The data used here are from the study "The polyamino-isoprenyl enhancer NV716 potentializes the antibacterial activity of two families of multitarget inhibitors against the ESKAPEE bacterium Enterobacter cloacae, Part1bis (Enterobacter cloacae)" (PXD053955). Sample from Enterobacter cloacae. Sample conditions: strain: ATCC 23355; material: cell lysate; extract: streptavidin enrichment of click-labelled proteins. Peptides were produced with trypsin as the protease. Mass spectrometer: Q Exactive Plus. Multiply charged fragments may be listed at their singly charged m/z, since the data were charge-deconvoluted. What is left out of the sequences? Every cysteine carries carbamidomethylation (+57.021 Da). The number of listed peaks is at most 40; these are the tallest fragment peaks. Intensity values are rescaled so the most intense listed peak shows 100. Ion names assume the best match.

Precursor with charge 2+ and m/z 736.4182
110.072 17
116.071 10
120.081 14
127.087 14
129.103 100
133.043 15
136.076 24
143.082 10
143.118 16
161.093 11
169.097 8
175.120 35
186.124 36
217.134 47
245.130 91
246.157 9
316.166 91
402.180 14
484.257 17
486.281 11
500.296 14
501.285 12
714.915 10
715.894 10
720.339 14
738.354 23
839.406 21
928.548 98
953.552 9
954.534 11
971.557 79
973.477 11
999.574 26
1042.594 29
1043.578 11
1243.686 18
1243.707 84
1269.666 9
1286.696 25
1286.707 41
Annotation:
120.081,Imm-F
129.103,y1-H2O
169.097,b2-NH3
186.124,b2
316.166,internal-PFA
484.257,b5-NH3
486.281,y8(2+)
501.285,b5
953.552,b9
954.534,y8-NH3
971.557,y8
1042.594,y9
1286.707,y11
Top candidate: GKPFAPLLEK[Carbamyl]NSK
Match confidence: 0.40
Not ruled out: none
Measured neutral mass: 1470.822 Da